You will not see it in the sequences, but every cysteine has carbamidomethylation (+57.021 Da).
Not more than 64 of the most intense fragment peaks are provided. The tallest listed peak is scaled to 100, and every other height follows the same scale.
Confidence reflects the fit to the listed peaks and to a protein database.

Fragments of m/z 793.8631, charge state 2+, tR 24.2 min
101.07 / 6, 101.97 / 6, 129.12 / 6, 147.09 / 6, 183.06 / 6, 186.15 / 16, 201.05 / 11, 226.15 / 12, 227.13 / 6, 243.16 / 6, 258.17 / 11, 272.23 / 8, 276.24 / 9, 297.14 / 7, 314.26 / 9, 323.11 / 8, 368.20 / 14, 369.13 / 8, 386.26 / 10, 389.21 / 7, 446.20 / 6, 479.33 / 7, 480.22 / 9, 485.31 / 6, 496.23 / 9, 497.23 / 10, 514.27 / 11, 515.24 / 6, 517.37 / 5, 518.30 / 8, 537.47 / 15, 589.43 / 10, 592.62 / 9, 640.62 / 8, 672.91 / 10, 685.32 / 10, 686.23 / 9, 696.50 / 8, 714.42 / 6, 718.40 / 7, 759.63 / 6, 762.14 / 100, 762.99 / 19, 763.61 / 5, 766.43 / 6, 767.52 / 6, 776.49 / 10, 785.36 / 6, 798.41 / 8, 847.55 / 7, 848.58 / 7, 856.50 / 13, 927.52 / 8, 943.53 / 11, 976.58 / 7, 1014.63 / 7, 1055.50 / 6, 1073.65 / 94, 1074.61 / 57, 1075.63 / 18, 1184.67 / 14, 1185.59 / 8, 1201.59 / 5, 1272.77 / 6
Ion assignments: y(1)-H2O = 129.12, y(1) = 147.09, b(2)-H2O = 183.06, b(2) = 201.05, y(2)-H2O = 258.17, b(3) = 272.23, y(2) = 276.24, b(4)-H2O = 368.20, b(4) = 386.26, y(3) = 389.21, b(5)-H2O = 496.23, b(5)-NH3 = 497.23, b(5) = 514.27, y(4) = 518.30, y(9)++ = 537.47, y(5) = 589.43, y(6) = 718.40, y(7) = 847.55, y(8) = 976.58, y(9)-H2O = 1055.50, y(9) = 1073.65, y(9) M+1 = 1074.61, y(10)-NH3 = 1184.67, y(10)-NH3 M+1 = 1185.59, y(10) = 1201.59
Assignment: EAANQPEEEAEIEK
Estimated confidence: 99%
PTMs: none | Elemental formula: C65H103N17O29 | Error: +0.6 ppm | Matched intensity: 46% | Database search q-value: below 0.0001 | Source protein: Uncharacterized protein (TGME49_274160, S8F5F5) | Residues: 216-229 | Species: Toxoplasma gondii | Residues whose order the peaks leave open: E1-A2

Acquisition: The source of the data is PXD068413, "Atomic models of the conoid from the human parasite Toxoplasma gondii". The biological material was derived from Toxoplasma gondii. Proteins were subjected to digestion with trypsin. The mass spectrometer used for acquisition was Orbitrap Eclipse. The fragment scans are low resolution (about ±0.5 m/z).